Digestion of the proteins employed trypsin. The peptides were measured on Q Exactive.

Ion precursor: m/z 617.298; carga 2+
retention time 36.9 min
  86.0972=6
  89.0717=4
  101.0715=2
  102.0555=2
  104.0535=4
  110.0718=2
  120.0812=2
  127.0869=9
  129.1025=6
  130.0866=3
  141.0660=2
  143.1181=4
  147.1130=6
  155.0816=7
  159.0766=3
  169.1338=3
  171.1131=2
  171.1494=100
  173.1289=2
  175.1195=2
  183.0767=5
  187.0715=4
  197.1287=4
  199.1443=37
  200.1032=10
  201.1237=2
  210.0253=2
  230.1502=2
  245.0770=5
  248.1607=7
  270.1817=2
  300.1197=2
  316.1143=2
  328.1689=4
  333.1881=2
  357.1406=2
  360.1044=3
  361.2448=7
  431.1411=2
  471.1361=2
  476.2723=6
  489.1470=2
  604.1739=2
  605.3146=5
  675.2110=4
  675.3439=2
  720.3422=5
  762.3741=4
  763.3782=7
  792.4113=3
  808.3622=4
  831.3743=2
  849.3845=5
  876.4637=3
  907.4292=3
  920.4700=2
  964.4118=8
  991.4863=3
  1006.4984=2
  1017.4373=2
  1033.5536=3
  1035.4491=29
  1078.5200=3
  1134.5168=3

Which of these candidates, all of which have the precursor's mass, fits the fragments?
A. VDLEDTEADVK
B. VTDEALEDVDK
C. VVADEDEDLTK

Pick C, VVADEDEDLTK. Matching the b and y ions to the spectrum gives 2 for A, 3 for B and 12 for C.

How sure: 0.99
What each peak is: {"86.0972": "immonium L/I", "102.0555": "immonium E", "129.1025": "y1-H2O", "130.0866": "y1-NH3", "143.1181": "internal VA-CO", "147.1130": "y1", "159.0766": "internal AD-CO", "171.1131": "internal VA", "171.1494": "a2", "187.0715": "internal AD", "199.1443": "b2", "230.1502": "y2-H2O", "245.0770": "internal DE", "248.1607": "y2", "270.1817": "b3", "316.1143": "internal ADE", "360.1044": "internal DED", "361.2448": "y3", "431.1411": "internal ADED", "476.2723": "y4", "489.1470": "internal DEDE", "605.3146": "y5", "720.3422": "y6", "831.3743": "y7-H2O", "849.3845": "y7", "964.4118": "y8", "1017.4373": "y9-H2O", "1035.4491": "y9", "1134.5168": "y10"}
Probable second peptide in the scan: MPVVSNSAC[Carbamidomethyl]AAK [z=2] - b3 328.1689, y8 808.3622, y9 907.4292, y10 1006.4984